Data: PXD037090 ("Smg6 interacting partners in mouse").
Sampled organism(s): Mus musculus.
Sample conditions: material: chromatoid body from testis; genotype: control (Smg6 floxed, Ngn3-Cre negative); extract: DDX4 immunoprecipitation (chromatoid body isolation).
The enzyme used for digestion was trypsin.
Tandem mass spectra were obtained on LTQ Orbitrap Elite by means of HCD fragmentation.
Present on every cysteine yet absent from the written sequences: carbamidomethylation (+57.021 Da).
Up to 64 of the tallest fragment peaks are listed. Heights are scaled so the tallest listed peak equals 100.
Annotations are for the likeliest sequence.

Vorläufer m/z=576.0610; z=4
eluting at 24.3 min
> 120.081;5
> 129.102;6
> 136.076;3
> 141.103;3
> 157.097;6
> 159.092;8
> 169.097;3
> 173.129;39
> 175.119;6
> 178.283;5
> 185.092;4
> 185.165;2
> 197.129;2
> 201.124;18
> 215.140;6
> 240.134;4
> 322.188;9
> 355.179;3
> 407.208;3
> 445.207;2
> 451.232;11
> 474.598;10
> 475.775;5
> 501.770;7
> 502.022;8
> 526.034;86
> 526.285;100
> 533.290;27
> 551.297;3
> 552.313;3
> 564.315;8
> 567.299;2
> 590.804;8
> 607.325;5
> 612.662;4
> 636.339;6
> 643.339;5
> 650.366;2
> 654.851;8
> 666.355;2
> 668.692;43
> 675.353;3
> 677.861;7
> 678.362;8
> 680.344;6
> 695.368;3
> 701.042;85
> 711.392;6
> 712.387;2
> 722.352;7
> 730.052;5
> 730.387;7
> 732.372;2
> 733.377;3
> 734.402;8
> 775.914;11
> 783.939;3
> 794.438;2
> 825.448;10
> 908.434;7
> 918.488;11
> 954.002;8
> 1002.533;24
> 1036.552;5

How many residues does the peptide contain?
19 residues.

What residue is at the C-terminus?
Residue: arginine (R).

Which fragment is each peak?
175.12 y(1)+, 552.31 y(4)+, 794.44 y(6)+, 475.78 y(7)++, 533.29 y(8)++, 590.80 y(9)++, 654.85 y(10)++, 711.39 y(11)++, 474.60 y(11)+++, 775.91 y(12)++, 825.45 y(13)++, 918.49 y(14)++, 612.66 y(14)+++, 954.00 y(15)++, 636.34 y(15)+++, 1002.53 y(16)++, 668.69 y(16)+++, 501.77 y(16)++++, 701.04 y(17)+++, 526.03 y(17)++++, 730.05 y(18)+++, 201.12 b(2)+, 173.13 a(2)+, 141.10 PA-CO internal, 157.10 SP-CO internal, 169.10 PA internal, 185.09 SP internal, 355.18 PAW internal, 551.30 PPAWV internal, 680.34 PPAWVE internal, 136.08 Imm-Y, 159.09 Imm-W, 502.02 y(16)++++ 13C, 526.29 y(17)++++ 13C, 730.39 y(18)+++ 13C

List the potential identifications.
ISPPAWVELKDDRIETYIR (99%)